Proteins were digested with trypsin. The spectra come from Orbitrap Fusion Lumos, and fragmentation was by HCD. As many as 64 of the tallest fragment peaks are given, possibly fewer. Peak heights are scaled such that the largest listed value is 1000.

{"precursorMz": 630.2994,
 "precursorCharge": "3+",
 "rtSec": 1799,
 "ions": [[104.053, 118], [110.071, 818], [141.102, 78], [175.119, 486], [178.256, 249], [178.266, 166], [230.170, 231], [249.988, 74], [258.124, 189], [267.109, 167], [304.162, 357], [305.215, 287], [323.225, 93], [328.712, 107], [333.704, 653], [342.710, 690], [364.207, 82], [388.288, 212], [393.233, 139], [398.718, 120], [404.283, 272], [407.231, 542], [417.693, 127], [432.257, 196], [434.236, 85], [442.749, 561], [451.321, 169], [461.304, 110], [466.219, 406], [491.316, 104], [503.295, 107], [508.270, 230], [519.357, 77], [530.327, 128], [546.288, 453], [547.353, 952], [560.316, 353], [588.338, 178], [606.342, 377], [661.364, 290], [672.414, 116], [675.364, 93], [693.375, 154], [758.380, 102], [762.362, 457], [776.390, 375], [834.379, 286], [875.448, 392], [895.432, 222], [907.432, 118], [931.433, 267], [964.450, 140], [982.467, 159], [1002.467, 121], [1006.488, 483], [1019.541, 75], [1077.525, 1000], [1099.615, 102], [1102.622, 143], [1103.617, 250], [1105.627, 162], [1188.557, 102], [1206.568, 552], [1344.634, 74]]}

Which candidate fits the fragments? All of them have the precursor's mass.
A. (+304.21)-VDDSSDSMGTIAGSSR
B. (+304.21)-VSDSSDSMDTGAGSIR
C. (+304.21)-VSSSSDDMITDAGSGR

The answer is B, (+304.21)-VSDSSDSMDTGAGSIR. In terms of matched b and y ions, the counts are 2 for A, 13 for B and 6 for C.

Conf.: very strong
Annotation: 104.053 = imm(M); 175.119 = y1; 305.215 = tag ion; 404.283 = b1; 432.257 = y4; 491.316 = b2; 503.295 = y5; 560.316 = y6; 588.338 = b3-H2O; 606.342 = b3; 661.364 = y7; 675.364 = b4-H2O; 693.375 = b4; 758.380 = y8-H2O; 776.390 = y8; 895.432 = b6; 907.432 = y9; 964.450 = b7-H2O; 982.467 = b7